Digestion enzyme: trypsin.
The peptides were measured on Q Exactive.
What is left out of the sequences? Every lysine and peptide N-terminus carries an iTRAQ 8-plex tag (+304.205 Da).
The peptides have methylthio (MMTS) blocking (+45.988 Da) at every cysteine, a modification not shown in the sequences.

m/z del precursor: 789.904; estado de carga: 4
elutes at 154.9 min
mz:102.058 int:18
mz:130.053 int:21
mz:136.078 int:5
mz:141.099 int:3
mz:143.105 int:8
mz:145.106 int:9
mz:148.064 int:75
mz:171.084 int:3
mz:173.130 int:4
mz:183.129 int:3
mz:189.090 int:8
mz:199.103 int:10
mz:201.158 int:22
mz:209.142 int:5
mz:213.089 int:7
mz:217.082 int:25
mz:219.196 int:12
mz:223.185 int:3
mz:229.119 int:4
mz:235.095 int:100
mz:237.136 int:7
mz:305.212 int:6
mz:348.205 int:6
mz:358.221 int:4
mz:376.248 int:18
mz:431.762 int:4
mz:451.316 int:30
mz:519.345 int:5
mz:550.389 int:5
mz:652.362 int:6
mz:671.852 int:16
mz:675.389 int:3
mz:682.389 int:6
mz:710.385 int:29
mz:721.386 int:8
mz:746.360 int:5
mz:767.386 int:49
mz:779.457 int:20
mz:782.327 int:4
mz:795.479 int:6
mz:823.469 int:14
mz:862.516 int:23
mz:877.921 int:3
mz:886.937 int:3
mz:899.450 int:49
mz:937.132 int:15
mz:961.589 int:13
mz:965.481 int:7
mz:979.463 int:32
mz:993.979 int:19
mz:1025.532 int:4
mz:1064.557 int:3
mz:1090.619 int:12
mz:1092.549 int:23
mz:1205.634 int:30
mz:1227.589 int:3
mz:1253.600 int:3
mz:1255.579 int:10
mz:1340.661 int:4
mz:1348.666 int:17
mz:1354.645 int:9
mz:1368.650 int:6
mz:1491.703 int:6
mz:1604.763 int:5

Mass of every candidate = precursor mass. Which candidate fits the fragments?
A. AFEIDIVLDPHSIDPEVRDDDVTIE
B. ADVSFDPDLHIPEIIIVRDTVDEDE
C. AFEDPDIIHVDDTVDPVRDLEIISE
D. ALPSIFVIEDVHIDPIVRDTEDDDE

Answer C: AFEDPDIIHVDDTVDPVRDLEIISE. Matches (b and y ions) = 4 for A, 1 for B, 15 for C and 1 for D.

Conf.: near certain
Peaks accounted for:
- y2, 235.095
- b21+++, 899.450
- b4, 767.386
- b6, 979.463
- b8, 1205.634
- internal PVRDLE, 710.385
- y2-H2O, 217.082
- b7, 1092.549
- b15++, 993.979
- b1, 376.248
- b21++, 1348.666
- b9++, 671.852
- b22+++, 937.132
- b10++, 721.386
- internal HV, 237.136
- b3, 652.362
- cleaved tag, 305.212
- internal DI, 229.119
- b19++, 1227.589
- b13-H2O++, 877.921
- b13++, 886.937
- a7, 1064.557